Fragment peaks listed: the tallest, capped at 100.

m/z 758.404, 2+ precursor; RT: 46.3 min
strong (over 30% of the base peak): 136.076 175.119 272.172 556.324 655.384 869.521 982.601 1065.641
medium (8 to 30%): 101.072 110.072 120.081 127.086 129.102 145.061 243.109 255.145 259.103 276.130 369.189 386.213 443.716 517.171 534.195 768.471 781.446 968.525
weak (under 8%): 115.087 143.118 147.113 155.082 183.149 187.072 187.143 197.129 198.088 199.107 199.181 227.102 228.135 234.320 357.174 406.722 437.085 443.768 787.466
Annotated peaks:
y1 +R	175.119
y2 +P	272.172
y3 +N	386.213
y5 +GI	556.324
y6 +V	655.384
y7 +L	768.471
y8 +T	869.521
y9 +I	982.601
b2 +SG	145.061
b3 +N	259.103
b5 +QM(+15.99)	534.195
y2-NH3	255.145
y3-NH3	369.189
y10-CH4SO	1065.641
b5-NH3	517.171
internal IN	228.135
internal NQ	243.109
imm(Q)	101.072
Assignment: SGNQM(+15.99)ITLVGINPR (99%)
Mods: oxidation on M5 | Molecular formula: C63H110N20O21S | Calculated mass: 1514.7875 Da | Measured neutral mass: 1514.793 Da | Order not fixed by the main ion series: S1-G2, Q4-M5, G10-I11

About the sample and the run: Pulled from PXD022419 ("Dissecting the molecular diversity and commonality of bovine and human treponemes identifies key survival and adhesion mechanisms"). Conditions of this sample: material: cell pellet. Digested with trypsin. Instrument of acquisition: Q Exactive.